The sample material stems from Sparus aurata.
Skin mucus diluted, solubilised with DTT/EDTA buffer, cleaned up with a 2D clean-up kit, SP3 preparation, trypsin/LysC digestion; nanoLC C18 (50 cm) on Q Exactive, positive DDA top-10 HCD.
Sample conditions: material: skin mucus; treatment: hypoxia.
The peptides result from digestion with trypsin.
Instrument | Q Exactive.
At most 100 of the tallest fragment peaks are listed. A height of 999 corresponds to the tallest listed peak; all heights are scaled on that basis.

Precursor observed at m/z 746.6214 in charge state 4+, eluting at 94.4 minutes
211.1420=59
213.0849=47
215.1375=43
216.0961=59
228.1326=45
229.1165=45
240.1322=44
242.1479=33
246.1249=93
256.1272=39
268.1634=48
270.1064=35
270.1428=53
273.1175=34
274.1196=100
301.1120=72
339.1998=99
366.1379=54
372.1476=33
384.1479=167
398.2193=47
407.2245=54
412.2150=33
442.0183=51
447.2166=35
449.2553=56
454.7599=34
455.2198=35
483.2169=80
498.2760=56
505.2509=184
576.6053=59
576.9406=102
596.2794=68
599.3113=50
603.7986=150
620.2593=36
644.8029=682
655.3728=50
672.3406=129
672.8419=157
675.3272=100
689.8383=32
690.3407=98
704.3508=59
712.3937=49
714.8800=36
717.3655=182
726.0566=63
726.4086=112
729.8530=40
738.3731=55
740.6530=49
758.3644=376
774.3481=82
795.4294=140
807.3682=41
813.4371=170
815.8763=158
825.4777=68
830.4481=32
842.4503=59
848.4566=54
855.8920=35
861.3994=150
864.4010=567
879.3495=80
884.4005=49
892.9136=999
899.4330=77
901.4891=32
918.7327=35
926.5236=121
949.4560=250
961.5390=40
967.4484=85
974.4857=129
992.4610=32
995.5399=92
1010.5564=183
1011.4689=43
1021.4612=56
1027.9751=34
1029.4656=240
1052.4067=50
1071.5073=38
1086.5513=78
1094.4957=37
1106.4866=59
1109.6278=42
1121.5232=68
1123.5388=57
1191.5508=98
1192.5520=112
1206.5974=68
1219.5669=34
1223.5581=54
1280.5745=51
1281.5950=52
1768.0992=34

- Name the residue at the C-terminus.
  Arginine, symbol R.

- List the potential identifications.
  TTGKPVAASLC[+57.0215]IGPDGDLNRVSPGDC[+57.0215]AVR
Estimated probability: 99%

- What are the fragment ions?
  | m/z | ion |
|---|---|
| 505.2509 | y4 |
| 774.3481 | y7 |
| 672.3406 | y12(2+) |
| 729.8530 | y13(2+) |
| 758.3644 | y14(2+) |
| 815.8763 | y15(2+) |
| 864.4010 | y16(2+) |
| 576.6053 | y16(3+) |
| 892.9136 | y17(2+) |
| 949.4560 | y18(2+) |
| 1029.4656 | y19(2+) |
| 655.3728 | b7 |
| 726.4086 | b8 |
| 813.4371 | b9 |
| 407.2245 | b9(2+) |
| 926.5236 | b10 |
| 1086.5513 | b11 |
| 807.3682 | y15-NH3(2+) |
| 855.8920 | y16-NH3(2+) |
| 884.4005 | y17-NH3(2+) |
| 1191.5508 | y23-H2O(2+) |
| 795.4294 | b9-H2O |
| 398.2193 | b9-H2O(2+) |
| 454.7599 | b10-H2O(2+) |
| 213.0849 | int PD |
| 228.1326 | int LN |
| 229.1165 | int DL |
| 242.1479 | int VAA |
| 246.1249 | int LC[+57.0215]-CO |
| 268.1634 | int PVA |
| 270.1064 | int GPD |
| 274.1196 | int LC[+57.0215] |
| 339.1998 | int PVAA |
| 576.9406 | y16(3+) iso1 |
| 672.8419 | y12(2+) iso1 |

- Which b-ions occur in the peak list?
  b7, b8, b9, b10 and b11.

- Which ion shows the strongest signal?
  m/z 892.9136: y17(2+), the last 17 residues (GPDGDLNRVSPGDCAVR), charge 2+.

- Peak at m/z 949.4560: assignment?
  m/z 949.4560 = y18(2+); the last 18 residues (IGPDGDLNRVSPGDCAVR), charge 2+.